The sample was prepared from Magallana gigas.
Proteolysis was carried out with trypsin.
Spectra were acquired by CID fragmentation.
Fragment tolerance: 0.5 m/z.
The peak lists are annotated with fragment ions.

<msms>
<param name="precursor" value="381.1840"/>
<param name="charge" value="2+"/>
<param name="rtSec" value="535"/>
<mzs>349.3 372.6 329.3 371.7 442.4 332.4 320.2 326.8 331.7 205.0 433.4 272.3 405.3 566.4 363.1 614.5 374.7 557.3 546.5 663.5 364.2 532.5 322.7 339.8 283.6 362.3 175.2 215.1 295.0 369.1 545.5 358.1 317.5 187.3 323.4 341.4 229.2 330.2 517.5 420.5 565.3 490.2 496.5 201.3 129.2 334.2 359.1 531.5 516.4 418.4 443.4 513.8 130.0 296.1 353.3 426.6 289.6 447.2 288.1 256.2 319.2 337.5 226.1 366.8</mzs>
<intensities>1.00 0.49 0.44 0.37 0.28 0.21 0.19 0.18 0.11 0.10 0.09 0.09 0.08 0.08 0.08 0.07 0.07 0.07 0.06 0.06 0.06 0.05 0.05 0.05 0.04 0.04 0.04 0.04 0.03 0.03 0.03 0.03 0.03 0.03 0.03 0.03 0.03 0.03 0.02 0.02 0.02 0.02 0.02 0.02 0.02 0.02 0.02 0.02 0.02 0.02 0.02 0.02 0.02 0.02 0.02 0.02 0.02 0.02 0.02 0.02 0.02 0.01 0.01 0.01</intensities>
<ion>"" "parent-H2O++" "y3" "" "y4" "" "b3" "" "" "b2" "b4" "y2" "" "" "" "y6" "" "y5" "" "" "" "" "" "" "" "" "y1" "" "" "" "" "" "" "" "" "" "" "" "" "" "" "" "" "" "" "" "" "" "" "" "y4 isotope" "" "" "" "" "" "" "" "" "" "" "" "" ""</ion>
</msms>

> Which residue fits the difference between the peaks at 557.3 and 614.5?
The difference is 57.2, which corresponds to glycine (G), residue mass 57.0.

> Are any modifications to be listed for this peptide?
Yes. On the peptide: oxidation on M1.

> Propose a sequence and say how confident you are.
1. M(ox)GDIGPR [99%]

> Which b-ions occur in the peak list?
b2, b3 and b4.

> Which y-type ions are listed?
y1, y2, y3, y4, y5 and y6.